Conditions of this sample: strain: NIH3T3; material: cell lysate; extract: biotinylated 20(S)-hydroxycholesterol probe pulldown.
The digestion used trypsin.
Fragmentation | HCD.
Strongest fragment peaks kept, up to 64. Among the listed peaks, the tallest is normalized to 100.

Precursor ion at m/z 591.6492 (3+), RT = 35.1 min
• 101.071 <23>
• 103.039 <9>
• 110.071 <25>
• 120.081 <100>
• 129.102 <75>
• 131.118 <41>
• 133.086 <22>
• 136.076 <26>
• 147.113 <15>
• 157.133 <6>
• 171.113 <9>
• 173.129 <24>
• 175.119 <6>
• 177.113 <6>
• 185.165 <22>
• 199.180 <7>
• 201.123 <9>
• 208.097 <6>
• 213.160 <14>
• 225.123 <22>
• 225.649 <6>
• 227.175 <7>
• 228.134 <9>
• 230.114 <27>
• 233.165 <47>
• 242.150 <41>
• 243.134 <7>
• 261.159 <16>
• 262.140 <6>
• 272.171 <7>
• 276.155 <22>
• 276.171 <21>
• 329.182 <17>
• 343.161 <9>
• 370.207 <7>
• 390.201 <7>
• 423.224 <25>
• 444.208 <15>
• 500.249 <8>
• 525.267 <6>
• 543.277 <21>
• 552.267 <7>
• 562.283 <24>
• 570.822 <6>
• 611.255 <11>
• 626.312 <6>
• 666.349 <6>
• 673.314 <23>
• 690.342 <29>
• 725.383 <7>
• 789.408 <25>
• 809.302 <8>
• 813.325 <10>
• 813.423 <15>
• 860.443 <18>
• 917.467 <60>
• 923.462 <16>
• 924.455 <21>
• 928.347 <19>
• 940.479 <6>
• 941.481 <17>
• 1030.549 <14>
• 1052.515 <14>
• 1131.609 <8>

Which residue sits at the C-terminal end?
Lysine, symbol K.

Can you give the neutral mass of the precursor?
Result 1771.926 Da; calc: (m/z − 1.00728) × 3.

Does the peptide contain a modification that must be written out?
No reportable modification.

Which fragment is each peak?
[(147.113, "y1 +K"), (262.140, "y2 +D"), (562.283, "y5 +NSV"), (690.342, "y6 +Q"), (789.408, "y7 +V"), (860.443, "y8 +A"), (917.467, "y9 +G"), (1030.549, "y10 +L"), (1131.609, "y11 +T"), (201.123, "b2 +VT"), (329.182, "b4 +GA"), (543.277, "b6 +VD"), (129.102, "y1-H2O"), (673.314, "y6-NH3"), (525.267, "b6-H2O"), (725.383, "b8-H2O"), (173.129, "a2"), (228.134, "internal GAV"), (230.114, "internal TGA"), (242.150, "internal LGA"), (343.161, "internal GAVD"), (101.071, "imm. Q")]

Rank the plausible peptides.
VTGAVDVTLGAVQNSVDK
Conf.: 0.99